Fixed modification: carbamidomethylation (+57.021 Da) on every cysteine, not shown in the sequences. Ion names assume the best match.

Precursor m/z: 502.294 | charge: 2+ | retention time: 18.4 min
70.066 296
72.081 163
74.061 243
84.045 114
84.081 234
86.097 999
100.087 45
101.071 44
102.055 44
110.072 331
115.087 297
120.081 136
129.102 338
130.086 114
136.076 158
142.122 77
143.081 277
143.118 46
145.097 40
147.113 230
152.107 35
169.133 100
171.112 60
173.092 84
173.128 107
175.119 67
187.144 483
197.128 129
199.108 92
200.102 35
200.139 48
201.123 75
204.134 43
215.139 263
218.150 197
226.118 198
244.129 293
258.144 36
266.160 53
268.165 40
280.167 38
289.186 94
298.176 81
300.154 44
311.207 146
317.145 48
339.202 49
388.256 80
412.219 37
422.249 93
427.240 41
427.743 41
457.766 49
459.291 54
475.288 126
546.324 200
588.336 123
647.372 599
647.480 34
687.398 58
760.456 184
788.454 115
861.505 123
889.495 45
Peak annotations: 147.113 is y1; 218.150 is y2; 388.256 is y4; 475.288 is y5; 546.324 is y6; 647.372 is y7; 760.456 is y8; 861.505 is y9; 143.081 is b2; 244.129 is b3; 129.102 is y1-H2O; 130.086 is y1-NH3; 200.139 is y2-H2O; 201.123 is y2-NH3; 422.249 is y9-H2O++; 457.766 is y10-H2O++; 226.118 is b3-H2O; 339.202 is b4-H2O; 115.087 is a2; 143.118 is GI-CO internal; 145.097 is AT-CO internal; 171.112 is GI internal; 173.092 is AT internal; 187.144 is TL-CO internal; 197.128 is TL-H2O internal; 215.139 is TL internal; 258.144 is SGI internal; 317.145 is TASG internal; 74.061 is imm T; 84.081 is imm K-NH3; 86.097 is imm L/I
Assignment: AATLTASGIAK
Probability correct: 99%
Molecular formula: C43H78N12O15
Share of listed intensity explained: 68%
Bond coverage: 8 of 10
Protein: Protein translocase subunit SecA (secA, E6MGH3)
Position in protein: 256-266
Organism: Pseudoramibacter alactolyticus

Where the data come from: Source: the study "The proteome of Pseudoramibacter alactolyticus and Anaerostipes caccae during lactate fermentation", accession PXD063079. Species listed for the study: Anaerostipes caccae and Pseudoramibacter alactolyticus. Conditions of this sample: material: cells; time: mid-exponential phase. Protease for the digest: trypsin. Fragmentation was carried out by HCD, with Q Exactive as the instrument.